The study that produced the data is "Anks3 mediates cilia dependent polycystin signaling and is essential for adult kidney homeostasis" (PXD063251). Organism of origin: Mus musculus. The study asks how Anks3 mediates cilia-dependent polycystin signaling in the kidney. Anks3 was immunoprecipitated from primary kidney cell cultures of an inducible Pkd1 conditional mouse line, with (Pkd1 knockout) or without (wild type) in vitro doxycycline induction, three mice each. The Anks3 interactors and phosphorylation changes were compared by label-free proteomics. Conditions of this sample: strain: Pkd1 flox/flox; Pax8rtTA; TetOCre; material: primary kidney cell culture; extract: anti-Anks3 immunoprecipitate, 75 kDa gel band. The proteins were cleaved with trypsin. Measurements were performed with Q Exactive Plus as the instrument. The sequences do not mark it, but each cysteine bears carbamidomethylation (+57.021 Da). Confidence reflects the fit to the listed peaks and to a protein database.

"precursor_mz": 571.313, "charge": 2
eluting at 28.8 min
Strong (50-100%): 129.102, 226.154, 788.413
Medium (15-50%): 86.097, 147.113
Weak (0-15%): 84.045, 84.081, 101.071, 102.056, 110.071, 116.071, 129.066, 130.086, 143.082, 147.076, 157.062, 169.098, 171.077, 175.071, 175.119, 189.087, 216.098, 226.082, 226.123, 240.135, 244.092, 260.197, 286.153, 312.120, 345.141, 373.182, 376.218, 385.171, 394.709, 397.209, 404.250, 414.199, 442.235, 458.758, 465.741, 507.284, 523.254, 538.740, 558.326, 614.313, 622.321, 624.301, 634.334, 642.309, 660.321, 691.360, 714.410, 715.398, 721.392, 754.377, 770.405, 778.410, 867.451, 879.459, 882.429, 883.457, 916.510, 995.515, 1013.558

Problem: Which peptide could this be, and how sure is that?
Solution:
1. GAPKPGTESGLK [99%]

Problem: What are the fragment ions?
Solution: y1 (147.113), y2 (260.197), y4 (404.250), y6 (634.334), y7 (691.360), y8 (788.413), y8 2+ (394.709), y9 (916.510), y9 2+ (458.758), y10 (1013.558), y10 2+ (507.284), b2 (129.066), b10 (882.429), b11 (995.515), y1-H2O (129.102), y1-NH3 (130.086), y8-H2O (770.405), a2 (101.071), AP internal (169.098), PK internal (226.154), PGTE internal (385.171), Imm-E-H2O (84.045), Imm-K-NH3 (84.081), Imm-L/I (86.097), Imm-E (102.056)